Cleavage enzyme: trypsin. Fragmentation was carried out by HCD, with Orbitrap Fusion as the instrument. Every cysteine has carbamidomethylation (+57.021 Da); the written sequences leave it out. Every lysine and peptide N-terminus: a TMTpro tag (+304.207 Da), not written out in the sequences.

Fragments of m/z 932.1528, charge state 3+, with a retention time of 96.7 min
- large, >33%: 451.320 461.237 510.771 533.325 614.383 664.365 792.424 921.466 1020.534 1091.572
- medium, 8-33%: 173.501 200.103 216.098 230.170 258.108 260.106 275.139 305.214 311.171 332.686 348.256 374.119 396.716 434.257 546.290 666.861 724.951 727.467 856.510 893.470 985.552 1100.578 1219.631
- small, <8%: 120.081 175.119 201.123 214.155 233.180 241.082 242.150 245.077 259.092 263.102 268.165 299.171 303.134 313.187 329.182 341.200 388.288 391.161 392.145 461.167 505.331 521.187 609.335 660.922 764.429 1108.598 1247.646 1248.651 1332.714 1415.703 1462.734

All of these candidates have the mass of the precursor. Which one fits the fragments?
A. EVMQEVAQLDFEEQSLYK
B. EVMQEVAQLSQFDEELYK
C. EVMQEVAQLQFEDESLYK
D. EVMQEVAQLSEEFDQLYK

EVMQEVAQLSQFDEELYK, listed as B. Ion matches (b and y): 13 for A, 17 for B, 13 for C and 13 for D.

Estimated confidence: 99%
Peak assignments:
- 451.32: y1
- 614.38: y2
- 921.47: b5
- 533.33: b2
- 664.37: b3
- 1020.53: b6
- 792.42: b4
- 1091.57: b7
- 727.47: y3
- 434.26: b1
- 1219.63: b8
- 258.11: QE internal
- 305.21: intact tag
- 216.10: SQ internal
- 200.10: AQ internal
- 856.51: y4
- 1100.58: y6
- 311.17: QLS-H2O internal
- 374.12: DEE internal
- 260.11: MQ internal
- 893.47: a5
- 985.55: y5
- 1248.65: y7 isotope
- 1247.65: y7
- 263.10: FD internal
- 120.08: imm F
- 259.09: EE internal
- 241.08: EE-H2O internal
- 329.18: QLS internal
- 1332.71: b9
- 392.15: FDE internal
- 245.08: DE internal
- 521.19: FDEE internal
- 242.15: QL internal
- 299.17: VAQ internal
- 214.16: QL-CO internal
- 505.33: a2
- 201.12: LS internal
- 764.43: a4
- 1462.73: y9
- 391.16: QFD internal
- 313.19: AQL internal